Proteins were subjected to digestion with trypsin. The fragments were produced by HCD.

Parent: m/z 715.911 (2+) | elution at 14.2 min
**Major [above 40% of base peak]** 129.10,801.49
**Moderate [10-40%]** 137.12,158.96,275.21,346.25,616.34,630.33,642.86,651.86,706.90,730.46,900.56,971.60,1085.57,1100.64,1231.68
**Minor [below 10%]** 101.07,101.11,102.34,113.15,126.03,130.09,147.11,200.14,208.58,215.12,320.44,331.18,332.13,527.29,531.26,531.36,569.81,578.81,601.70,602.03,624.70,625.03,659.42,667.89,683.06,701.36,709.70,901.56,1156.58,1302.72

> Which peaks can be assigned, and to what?
101.07: imm. Q
101.11: a1
129.10: y1-H2O
130.09: y1-NH3
147.11: y1
200.14: b2
275.21: y2
331.18: b3
332.13: internal AME
346.25: y3
531.26: b5
531.36: y5
569.81: b12-H2O++
578.81: b12++
616.34: y12++
630.33: b6
642.86: b13++
651.86: y13++
659.42: y6
701.36: b7
706.90: p-H2O++
730.46: y7
801.49: y8
900.56: y9
971.60: y10
1085.57: b11
1100.64: y11
1231.68: y12
1302.72: y13

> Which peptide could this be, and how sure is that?
KAMEAVAAQGKAKK
ID confidence: secure

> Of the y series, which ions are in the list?
y1, y2, y3, y5, y6, y7, y8, y9, y10, y11, y12 and y13.

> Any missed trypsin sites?
3 (after K1, K11 and K13).

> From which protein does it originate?
Phosphoglycerate mutase 1 (PGAM1, P18669), residues 241 to 254.

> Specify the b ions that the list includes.
b2, b3, b5, b6, b7, b11, b12 and b13.